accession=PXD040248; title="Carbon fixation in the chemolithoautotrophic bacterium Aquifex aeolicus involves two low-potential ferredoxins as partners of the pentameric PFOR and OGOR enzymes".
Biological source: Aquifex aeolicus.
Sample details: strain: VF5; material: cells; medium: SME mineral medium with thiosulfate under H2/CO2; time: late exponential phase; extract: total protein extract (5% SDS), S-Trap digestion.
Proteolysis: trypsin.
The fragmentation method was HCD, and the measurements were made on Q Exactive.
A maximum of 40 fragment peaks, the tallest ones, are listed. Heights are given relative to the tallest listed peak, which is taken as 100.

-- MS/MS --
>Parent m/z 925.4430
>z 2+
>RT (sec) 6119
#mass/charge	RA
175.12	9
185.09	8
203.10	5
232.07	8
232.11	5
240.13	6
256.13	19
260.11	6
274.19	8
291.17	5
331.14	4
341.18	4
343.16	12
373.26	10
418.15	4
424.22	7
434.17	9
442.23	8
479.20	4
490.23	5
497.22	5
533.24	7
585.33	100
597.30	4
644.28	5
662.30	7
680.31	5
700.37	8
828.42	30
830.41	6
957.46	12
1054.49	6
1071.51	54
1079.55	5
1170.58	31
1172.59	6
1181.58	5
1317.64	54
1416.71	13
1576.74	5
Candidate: TTAC[Carbamidomethyl]VFVNEGADPDVVR [secure]
Mass error: +2.1 ppm
Explained intensity: 86%
Backbone bonds with an ion: 13 of 16
Protein: YjbQ family protein (aq_1965, O67777)
Residues: 43-59
Protein's organism: Aquifex aeolicus
Observed mass: 1848.871 Da
Termini: one end was not made by the enzyme
Order not shown by the fragments: G10-A11, P13-D14
Assignments: 585.33 = y5, 1071.51 = y10, 1317.64 = y12, 1170.58 = y11, 828.42 = y8, 256.13 = b3-18, 1416.71 = y13, 957.46 = y9, 343.16 = internal VNE, 373.26 = y3, 175.12 = y1, 434.17 = b4, 185.09 = b2-18, 232.07 = internal AC[Carbamidomethyl], 274.19 = y2, 700.37 = y6, 533.24 = b5, 662.30 = b6-18, 260.11 = internal C[Carbamidomethyl]V, 1054.49 = y10-17, 680.31 = b6, 203.10 = b2, 1576.74 = y14, 490.23 = internal FVNE, 232.11 = internal C[Carbamidomethyl]V-28, 331.14 = internal AC[Carbamidomethyl]V